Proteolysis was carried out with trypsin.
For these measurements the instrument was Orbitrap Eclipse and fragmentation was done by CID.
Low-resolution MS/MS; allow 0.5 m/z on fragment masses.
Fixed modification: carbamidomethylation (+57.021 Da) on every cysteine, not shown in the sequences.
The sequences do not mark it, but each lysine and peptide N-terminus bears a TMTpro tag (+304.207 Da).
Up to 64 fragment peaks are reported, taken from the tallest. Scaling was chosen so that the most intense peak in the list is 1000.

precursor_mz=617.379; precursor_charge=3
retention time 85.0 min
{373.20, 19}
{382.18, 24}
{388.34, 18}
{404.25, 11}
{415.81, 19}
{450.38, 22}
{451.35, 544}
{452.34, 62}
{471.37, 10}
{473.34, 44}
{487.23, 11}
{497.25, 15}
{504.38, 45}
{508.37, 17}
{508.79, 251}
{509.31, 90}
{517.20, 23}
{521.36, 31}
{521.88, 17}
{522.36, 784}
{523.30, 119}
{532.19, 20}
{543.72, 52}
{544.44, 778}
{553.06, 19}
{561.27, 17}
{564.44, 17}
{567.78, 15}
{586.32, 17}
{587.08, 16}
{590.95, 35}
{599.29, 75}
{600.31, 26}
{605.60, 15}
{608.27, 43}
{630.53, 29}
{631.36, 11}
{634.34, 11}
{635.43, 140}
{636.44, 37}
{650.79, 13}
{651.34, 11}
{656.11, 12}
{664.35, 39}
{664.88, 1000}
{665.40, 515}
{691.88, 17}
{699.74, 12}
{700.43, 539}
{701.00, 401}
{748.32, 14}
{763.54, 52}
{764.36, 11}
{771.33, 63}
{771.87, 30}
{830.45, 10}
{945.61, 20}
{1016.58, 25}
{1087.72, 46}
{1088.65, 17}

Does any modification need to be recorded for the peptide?
None.

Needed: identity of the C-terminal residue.
K (lysine).

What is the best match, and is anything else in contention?
* VLIAEDAAQLAK (prob. 0.99)

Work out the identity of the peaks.
b(10) 2+ 664.88, y(2) 522.36, b(8) 2+ 544.44, y(1) 451.35, b(11) 2+ 700.43, b(7) 2+ 508.79, y(3) 635.43, y(2) isotope 523.30, y(1) isotope 452.34, y(4) 763.54, b(8) 1087.72, y(2)-H2O 504.38, b(6) 2+ 473.34, b(9) 2+ 608.27, y(3) isotope 636.44, b(3) 630.53, b(7) 1016.58, y(4) 2+ 382.18, b(6) 945.61, b(8) isotope 1088.65, b(3) isotope 631.36, y(4) isotope 764.36

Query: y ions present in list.
y1, y2, y3 and y4.

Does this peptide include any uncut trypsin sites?
None.